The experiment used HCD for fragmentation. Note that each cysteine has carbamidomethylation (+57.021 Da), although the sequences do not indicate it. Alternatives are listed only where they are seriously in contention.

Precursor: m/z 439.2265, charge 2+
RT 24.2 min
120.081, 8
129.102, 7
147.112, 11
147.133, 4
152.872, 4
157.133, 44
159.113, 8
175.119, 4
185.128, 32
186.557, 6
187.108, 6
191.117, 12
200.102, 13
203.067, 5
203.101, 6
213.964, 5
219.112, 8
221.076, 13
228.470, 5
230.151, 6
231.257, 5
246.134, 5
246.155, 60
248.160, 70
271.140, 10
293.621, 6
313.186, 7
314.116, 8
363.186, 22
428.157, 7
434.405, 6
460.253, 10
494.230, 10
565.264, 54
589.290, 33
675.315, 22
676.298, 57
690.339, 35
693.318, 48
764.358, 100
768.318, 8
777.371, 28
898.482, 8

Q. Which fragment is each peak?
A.
y1 147.112
y2 248.160
y3 363.186
y4 494.230
y5 565.264
y6 693.318
y7 764.358
b2 185.128
b3 313.186
y1-18 129.102
y2-18 230.151
y6-18 675.315
y6-17 676.298
a2 157.133
internal AQ 200.102
internal AQA 271.140

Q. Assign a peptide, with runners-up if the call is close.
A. IAQAMDTK
Assignment confidence: secure, 99%
Not ruled out: none in contention